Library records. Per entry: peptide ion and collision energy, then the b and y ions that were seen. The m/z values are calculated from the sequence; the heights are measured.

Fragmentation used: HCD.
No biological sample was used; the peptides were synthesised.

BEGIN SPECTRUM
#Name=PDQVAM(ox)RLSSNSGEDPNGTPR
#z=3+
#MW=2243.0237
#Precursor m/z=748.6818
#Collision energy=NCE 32
#m/z, Rel. Int. [%], label
213.087, 29, b_2
272.172, 9, y_2
321.172, 13, y_6 2+
341.146, 49, b_3
407.697, 6, b_7 2+
430.241, 5, y_4
440.214, 12, b_4
507.755, 6, b_9 2+
544.284, 5, y_5
551.271, 4, b_10 2+
608.293, 4, b_11 2+
641.337, 100, y_6
651.809, 6, b_12 2+
756.363, 17, y_7
802.354, 11, b_15 2+
867.397, 10, y_16 2+
885.406, 10, y_8
902.916, 34, y_17 2+
927.472, 5, b_8
942.428, 14, y_9
952.450, 19, y_18 2+
1014.504, 4, b_9
1016.479, 15, y_19 2+
1029.460, 11, y_10
1073.993, 16, y_20 2+
1101.536, 5, b_10
1143.503, 6, y_11
1230.535, 5, y_12
1317.567, 5, y_13
END SPECTRUM

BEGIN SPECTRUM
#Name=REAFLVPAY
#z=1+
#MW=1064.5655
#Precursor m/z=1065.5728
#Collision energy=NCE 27
#m/z, Rel. Int. [%], label
286.151, 16, b_2
350.171, 28, y_3
449.239, 10, y_4
504.257, 11, b_4
617.341, 25, b_5
716.409, 100, b_6
813.462, 6, b_7
END SPECTRUM

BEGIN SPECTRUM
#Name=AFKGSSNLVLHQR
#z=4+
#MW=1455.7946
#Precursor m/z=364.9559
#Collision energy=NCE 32
#m/z, Rel. Int. [%], label
175.119, 30, y_1
219.113, 2, b_2
220.622, 30, y_3 2+
277.164, 21, y_4 2+
303.178, 28, y_2
326.698, 10, y_5 2+
383.240, 5, y_6 2+
404.229, 3, b_4
440.236, 69, y_3
483.778, 1, y_8 2+
491.261, 3, b_5
509.290, 1, b_10 2+
527.294, 1, y_9 2+
553.320, 100, y_4
555.804, 3, y_10 2+
578.293, 2, b_6
619.852, 2, y_11 2+
652.389, 31, y_5
692.336, 2, b_7
765.473, 7, y_6
879.516, 2, y_7
966.548, 1, y_8
END SPECTRUM